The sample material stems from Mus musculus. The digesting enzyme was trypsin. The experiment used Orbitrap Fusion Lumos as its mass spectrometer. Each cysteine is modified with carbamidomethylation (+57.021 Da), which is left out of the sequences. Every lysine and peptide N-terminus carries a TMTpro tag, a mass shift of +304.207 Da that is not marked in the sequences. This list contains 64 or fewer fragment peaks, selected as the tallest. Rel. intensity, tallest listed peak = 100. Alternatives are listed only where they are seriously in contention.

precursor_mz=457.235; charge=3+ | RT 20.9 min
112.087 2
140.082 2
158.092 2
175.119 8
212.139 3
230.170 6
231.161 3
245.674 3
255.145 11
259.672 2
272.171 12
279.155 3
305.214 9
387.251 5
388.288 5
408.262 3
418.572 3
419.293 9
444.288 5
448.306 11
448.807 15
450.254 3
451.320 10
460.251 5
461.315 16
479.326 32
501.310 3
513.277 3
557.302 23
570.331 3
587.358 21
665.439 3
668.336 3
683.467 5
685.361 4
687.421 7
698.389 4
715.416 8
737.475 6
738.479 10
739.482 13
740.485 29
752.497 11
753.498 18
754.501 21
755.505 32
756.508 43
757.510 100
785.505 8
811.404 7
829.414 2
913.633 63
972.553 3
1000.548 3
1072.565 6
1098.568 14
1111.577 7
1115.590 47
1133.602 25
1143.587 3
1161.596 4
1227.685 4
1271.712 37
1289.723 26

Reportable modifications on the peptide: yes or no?
Yes, the peptide has phosphorylation on S3.

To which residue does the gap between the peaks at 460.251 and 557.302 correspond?
Peak-to-peak difference 97.051; matches proline (P), residue mass 97.053.

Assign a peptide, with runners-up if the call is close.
{"RGS(ph)QPSTPR": "99%"}

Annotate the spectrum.
  112.087 imm(R-NH3)
  158.092 y1-NH3
  175.119 y1
  231.161 b1++
  255.145 y2-NH3
  259.672 b2++
  272.171 y2
  279.155 y5++
  305.214 tag ion
  450.254 b6-H3PO4++
  460.251 y4
  461.315 b1
  501.310 b2-NH3
  557.302 y5
  587.358 b3-H3PO4
  668.336 y6-NH3
  685.361 y6
  715.416 b4-H3PO4
  811.404 y8-H3PO4
  1000.548 b7-H3PO4

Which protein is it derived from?
RNA-binding E3 ubiquitin-protein ligase MEX3C (Mex3c, Q05A36), residues 528 to 536.

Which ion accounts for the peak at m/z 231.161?
You are looking at b1++ at m/z 231.161, which corresponds to the first residue (R), charge 2+.

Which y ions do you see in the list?
y1, y2, y4, y5 and y6.